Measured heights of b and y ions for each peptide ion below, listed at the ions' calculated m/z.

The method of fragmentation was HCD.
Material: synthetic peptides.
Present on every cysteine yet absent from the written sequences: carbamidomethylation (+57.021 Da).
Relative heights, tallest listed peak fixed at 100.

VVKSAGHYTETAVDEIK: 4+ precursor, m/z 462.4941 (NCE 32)
504.266	100 = y4
603.335	66 = y5
260.197	35 = y2
147.113	32 = y1
536.775	30 = b10²⁺
199.144	22 = b2
587.299	19 = b11²⁺
674.372	14 = y6
472.253	14 = b9²⁺
389.239	11 = y3
302.171	10 = y5²⁺
679.389	8 = b7
622.817	8 = b12²⁺
421.730	6 = b8²⁺
340.198	5 = b7²⁺
315.171	5 = b9³⁺
842.452	4 = b8
550.277	3 = y15³⁺
943.500	2 = b9
775.420	2 = y7
252.637	2 = y4²⁺
391.868	1 = b11³⁺

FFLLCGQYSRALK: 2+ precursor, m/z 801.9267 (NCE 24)
1082.541	100 = y9
654.858	91 = y11²⁺
408.228	83 = b3
295.144	65 = b2
922.510	59 = y8
672.332	59 = b11²⁺
1195.625	48 = y10
598.316	42 = y10²⁺
147.113	26 = y1
737.430	26 = y6
1456.741	25 = b12
728.874	25 = b12²⁺
1308.709	20 = y11
521.312	19 = b4
728.392	19 = y12²⁺
260.197	16 = y2
574.367	15 = y5
1343.656	14 = b11
541.774	13 = y9²⁺
865.489	10 = y7
681.343	9 = b5
487.335	7 = y4
331.234	6 = y3
636.813	5 = b10²⁺

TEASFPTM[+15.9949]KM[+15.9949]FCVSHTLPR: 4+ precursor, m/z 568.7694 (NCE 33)
231.098	100 = b2
579.614	83 = y14³⁺
710.394	48 = y6
868.918	42 = y14²⁺
486.303	41 = y4
272.172	29 = y2
628.637	27 = y15³⁺
696.350	22 = y11²⁺
809.463	21 = y7
969.493	21 = y8
681.327	20 = y17³⁺
385.256	20 = y3
623.362	19 = y5
312.185	17 = y5²⁺
175.119	16 = y1
355.701	14 = y6²⁺
632.302	12 = y10²⁺
820.391	9 = y13²⁺
302.135	7 = b3
558.785	6 = y9²⁺
1116.562	6 = y9

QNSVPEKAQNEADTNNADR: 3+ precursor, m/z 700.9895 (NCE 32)
836.880	100 = y15²⁺
876.381	22 = y8
690.317	19 = y6
805.344	18 = y7
723.832	14 = y13²⁺
1119.466	10 = y10
243.109	10 = b2
929.930	9 = y17²⁺
330.141	9 = b3
175.119	9 = y1
1005.423	8 = y9
886.414	7 = y16²⁺
1318.562	7 = y12
589.269	6 = y5
788.353	5 = y14²⁺
1247.525	4 = y11
475.226	4 = y4
986.951	4 = y18²⁺
429.209	4 = b4
361.183	2 = y3
290.146	1 = y2

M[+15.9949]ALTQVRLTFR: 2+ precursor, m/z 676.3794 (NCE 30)
175.119	100 = y1
219.080	29 = b2
602.862	26 = y10²⁺
332.164	25 = b3
536.319	21 = y4
423.235	8 = y3
322.187	7 = y2
460.277	7 = y7²⁺

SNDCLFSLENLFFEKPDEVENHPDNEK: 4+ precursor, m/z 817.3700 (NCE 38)
602.278	100 = y5
317.109	76 = b3
202.082	53 = b2
1422.613	49 = y12
390.198	24 = y3
711.810	18 = y12²⁺
853.380	15 = y7
775.858	14 = y13²⁺
739.337	14 = y6
147.113	13 = y1
477.140	13 = b4
987.447	12 = y16²⁺
913.913	11 = y15²⁺
982.422	10 = y8
505.225	9 = y4
1210.533	8 = y10
1550.708	7 = y13
427.194	6 = y7²⁺
777.357	6 = y19³⁺
1325.560	5 = y11
1101.011	5 = y18²⁺
1081.491	5 = y9
1043.990	5 = y17²⁺
541.249	5 = y9²⁺
370.172	4 = y6²⁺
1165.532	4 = y19²⁺
590.224	4 = b5
276.155	4 = y2
253.116	3 = y4²⁺
840.379	3 = y14²⁺
1265.590	3 = y21²⁺
1826.819	3 = y15
605.770	3 = y10²⁺

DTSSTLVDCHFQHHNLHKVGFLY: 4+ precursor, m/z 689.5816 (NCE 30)
217.082	100 = b2
1026.486	73 = y16²⁺
1076.021	60 = y17²⁺
182.081	51 = y1
847.081	49 = y21³⁺
717.683	43 = y17³⁺
295.165	37 = y2
755.378	34 = y18³⁺
789.060	32 = y19³⁺
968.973	32 = y15²⁺
863.477	30 = y7
818.071	28 = y20³⁺
614.335	27 = y10²⁺
646.318	24 = y15³⁺
820.428	23 = y13²⁺
726.419	22 = y6
684.660	22 = y16³⁺
888.958	15 = y14²⁺
682.865	15 = y11²⁺
1132.563	15 = y18²⁺
1090.604	14 = y9
976.561	12 = y8
1183.087	7 = y19²⁺
1227.663	7 = y10
1364.722	6 = y11
746.894	5 = y12²⁺
304.114	5 = b3
598.324	5 = y5
592.974	4 = y14³⁺
545.806	4 = y9²⁺

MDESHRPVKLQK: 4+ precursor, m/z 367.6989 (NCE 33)
546.835	100 = y9²⁺
147.113	86 = y1
388.255	39 = y3
503.319	31 = y8²⁺
364.893	26 = y9³⁺
712.472	25 = y6
275.171	24 = y2
434.790	24 = y7²⁺
446.249	23 = y11³⁺
335.882	21 = y8³⁺
516.350	15 = y4
247.075	13 = b2
611.357	11 = y10²⁺
356.739	9 = y6²⁺
290.196	6 = y7³⁺